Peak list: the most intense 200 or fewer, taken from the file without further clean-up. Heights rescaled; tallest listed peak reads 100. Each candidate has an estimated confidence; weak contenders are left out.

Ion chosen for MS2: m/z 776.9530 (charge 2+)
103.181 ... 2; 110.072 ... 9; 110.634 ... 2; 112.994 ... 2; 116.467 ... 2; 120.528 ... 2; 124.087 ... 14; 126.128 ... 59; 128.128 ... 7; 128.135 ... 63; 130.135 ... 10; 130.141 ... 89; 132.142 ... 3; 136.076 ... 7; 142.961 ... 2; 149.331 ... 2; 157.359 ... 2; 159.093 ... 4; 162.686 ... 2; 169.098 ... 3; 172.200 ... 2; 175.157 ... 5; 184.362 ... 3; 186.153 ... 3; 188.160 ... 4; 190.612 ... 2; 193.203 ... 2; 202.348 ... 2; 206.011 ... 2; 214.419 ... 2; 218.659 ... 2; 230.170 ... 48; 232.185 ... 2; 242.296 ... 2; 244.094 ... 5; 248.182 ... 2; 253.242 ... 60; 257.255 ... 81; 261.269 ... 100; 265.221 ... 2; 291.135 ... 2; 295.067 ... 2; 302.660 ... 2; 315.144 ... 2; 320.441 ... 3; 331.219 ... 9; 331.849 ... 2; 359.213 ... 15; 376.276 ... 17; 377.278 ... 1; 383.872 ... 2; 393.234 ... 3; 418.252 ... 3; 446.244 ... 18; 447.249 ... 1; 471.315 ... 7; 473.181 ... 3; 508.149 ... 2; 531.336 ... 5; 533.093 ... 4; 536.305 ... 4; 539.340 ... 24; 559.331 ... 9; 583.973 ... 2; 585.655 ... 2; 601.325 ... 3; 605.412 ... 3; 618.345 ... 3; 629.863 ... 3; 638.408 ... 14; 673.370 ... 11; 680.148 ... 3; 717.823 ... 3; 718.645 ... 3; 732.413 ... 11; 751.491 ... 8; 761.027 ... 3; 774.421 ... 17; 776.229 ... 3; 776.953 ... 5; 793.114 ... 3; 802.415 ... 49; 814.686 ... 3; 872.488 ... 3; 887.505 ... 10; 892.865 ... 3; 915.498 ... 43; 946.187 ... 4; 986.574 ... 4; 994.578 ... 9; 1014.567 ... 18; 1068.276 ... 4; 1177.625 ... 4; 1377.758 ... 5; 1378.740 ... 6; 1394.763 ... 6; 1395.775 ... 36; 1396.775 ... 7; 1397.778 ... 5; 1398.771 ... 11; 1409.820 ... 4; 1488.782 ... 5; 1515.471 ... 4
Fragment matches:
* 376.28 = y1 +K(tmt)
* 539.34 = y2 +Y
* 638.41 = y3 +V
* 751.49 = y4 +L
* 994.58 = y6 +NE
* 359.21 = b1 +(tmt)-E
* 446.24 = b2 +S
* 559.33 = b3 +L
* 673.37 = b4 +N
* 802.42 = b5 +E
* 915.50 = b6 +L
* 1014.57 = b7 +V
* 1177.63 = b8 +Y
* 331.22 = a1
* 418.25 = a2
* 531.34 = a3
* 774.42 = a5
* 887.51 = a6
* 986.57 = a7
* 776.95 = precursor^2
* 136.08 = immonium Y
* 230.17 = intact tag
* 126.13 = reporter ion
* 128.13 = reporter ion
* 128.14 = reporter ion
* 130.14 = reporter ion
* 130.14 = reporter ion
* 377.28 = y1+i
* 447.25 = b2+i
Rank 1: (tmt)-ESLNELVYK(tmt) (99%)
Mods: a TMT 6/10/11-plex tag on the N-terminus and a TMT 6/10/11-plex tag on K9
Chemical formula: C65[13C]8H119N13[15N]2O21
Mass error: +0.0 ppm
Share of listed intensity explained: 52%
Bond coverage: 8 of 8
Precursor neutral mass: 1551.891 Da

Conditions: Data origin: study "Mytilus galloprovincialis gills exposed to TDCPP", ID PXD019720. This one is from Mytilus galloprovincialis. Sample conditions: run type: fraction series; material: gills; mixed conditions: control, solvent control (acetone) and TDCPP 10 µg/L at 7 and 28 days; extract: high pH reversed-phase peptide fraction; fraction: fraction 4. Enzyme: trypsin. The peptides were measured on LTQ Orbitrap Elite.